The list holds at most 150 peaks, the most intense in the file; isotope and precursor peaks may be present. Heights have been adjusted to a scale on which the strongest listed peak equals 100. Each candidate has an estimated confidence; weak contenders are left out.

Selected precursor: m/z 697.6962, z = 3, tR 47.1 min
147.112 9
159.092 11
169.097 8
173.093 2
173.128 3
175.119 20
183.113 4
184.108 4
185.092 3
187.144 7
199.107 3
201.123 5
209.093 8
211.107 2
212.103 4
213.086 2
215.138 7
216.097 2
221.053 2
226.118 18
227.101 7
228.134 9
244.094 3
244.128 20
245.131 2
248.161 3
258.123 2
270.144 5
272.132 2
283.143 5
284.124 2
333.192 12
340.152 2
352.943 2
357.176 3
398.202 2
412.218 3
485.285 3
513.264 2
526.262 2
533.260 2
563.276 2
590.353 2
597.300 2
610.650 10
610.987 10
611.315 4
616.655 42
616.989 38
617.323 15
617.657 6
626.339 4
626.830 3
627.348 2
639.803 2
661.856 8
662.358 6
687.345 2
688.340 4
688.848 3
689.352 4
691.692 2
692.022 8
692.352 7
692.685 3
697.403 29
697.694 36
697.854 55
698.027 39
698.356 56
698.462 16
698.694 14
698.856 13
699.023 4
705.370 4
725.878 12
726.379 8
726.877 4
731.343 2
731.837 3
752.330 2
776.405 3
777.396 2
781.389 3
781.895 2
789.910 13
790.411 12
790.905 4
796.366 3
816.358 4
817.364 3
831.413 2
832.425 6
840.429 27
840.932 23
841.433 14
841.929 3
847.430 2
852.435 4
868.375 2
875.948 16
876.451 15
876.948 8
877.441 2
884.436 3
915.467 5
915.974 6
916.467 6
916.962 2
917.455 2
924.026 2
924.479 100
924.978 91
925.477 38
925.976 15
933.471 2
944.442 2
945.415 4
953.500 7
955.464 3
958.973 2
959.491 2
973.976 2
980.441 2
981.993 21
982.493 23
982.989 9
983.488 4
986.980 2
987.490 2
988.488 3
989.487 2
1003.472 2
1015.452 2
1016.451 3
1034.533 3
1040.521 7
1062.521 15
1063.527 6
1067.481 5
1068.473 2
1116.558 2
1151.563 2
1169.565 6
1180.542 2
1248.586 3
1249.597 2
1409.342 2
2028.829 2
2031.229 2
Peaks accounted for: 924.479 -> y16++, 924.978 -> y16++ 13C, 698.356 -> precursor+++ 13C2, 616.655 -> y16+++, 698.027 -> precursor+++ 13C, 616.989 -> y16+++ 13C, 925.477 -> y16++ 13C2, 697.694 -> precursor+++, 840.429 -> b8, 982.493 -> y17++ 13C, 981.993 -> y17++, 244.128 -> b2, 175.119 -> y1, 226.118 -> b2-H2O, 875.948 -> y15++, 925.976 -> y16++ 13C3, 617.323 -> y16+++ 13C2, 876.451 -> y15++ 13C, 841.433 -> b8 13C, 698.694 -> precursor+++ 13C3, 789.910 -> y13++, 790.411 -> y13++ 13C, 725.878 -> y12++, 982.989 -> y17++ 13C2, 228.134 -> NL internal, 169.097 -> PA internal, 726.379 -> y12++ 13C, 692.022 -> precursor-NH3+++, 661.856 -> y11++, 876.948 -> y15++ 13C2, 692.352 -> precursor-NH3+++ 13C, 227.101 -> b2-NH3, 662.358 -> y11++ 13C, 617.657 -> y16+++ 13C3, 915.974 -> y16-H2O++ 13C, 915.467 -> y16-H2O++, 270.144 -> PAT internal, 983.488 -> y17++ 13C3, 726.877 -> y12++ 13C2, 626.339 -> y10++, 692.685 -> precursor-NH3+++ 13C2, 781.389 -> y13-NH3++, 988.488 -> y8-NH3, 412.218 -> b4, 185.092 -> DP-CO internal, 987.490 -> b9, 213.086 -> DP internal, 831.413 -> y14-H2O++, 958.973 -> b17++, 959.491 -> a9, 691.692 -> precursor-H2O+++, 398.202 -> PATQ internal, 272.132 -> y2-H2O, 526.262 -> PATQQ internal, 245.131 -> b2 13C, 513.264 -> b5, 989.487 -> y8-NH3 13C, 597.300 -> PATQQA internal, 284.124 -> DPA internal, 781.895 -> y13-NH3++ 13C, 173.093 -> AT internal
Peptide call: KDPATQQAFVFGQNLRDR
Match confidence: 99%
PTMs: none
Calculated mass: 2090.0657 Da
Mass error: +0.5 ppm
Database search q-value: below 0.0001
Species: Homo sapiens
Residues whose order the peaks leave open: V10-D17

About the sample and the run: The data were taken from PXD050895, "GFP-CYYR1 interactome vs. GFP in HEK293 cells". The sample material stems from Homo sapiens. Sample details: strain: HEK293; material: cell lysate; extract: GFP-Trap affinity pull-down. Protein cleavage by trypsin. Run on Q Exactive HF-X, fragmented with HCD.